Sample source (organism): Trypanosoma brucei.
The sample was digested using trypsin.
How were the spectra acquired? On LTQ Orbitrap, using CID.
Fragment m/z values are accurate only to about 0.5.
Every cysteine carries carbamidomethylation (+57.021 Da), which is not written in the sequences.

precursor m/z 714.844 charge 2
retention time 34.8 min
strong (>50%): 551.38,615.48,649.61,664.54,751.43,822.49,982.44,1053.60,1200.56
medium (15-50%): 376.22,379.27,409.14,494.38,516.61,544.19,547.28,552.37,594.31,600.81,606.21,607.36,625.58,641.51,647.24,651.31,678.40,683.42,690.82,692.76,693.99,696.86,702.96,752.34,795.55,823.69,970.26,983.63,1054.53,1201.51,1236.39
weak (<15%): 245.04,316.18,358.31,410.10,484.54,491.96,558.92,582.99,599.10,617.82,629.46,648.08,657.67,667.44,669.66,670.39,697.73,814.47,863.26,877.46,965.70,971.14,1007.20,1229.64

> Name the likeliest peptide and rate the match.
* MPFACASIGTAFR: very high, 99%

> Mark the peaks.
358.31: b3-H2O, 376.22: b3, 491.96: y9 2+, 494.38: y4, 551.38: y5, 552.37: y5 M+1, 600.81: y11 2+, 649.61: y12 2+, 664.54: y6, 678.40: b6, 751.43: y7, 752.34: y7 M+1, 822.49: y8, 823.69: y8 M+1, 982.44: y9, 983.63: y9 M+1, 1053.60: y10, 1054.53: y10 M+1, 1200.56: y11, 1201.51: y11 M+1

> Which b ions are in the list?
b3 and b6.

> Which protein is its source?
glycine--tRNA ligase (Tb11.01.1400, Q383W5), residues 212 to 224.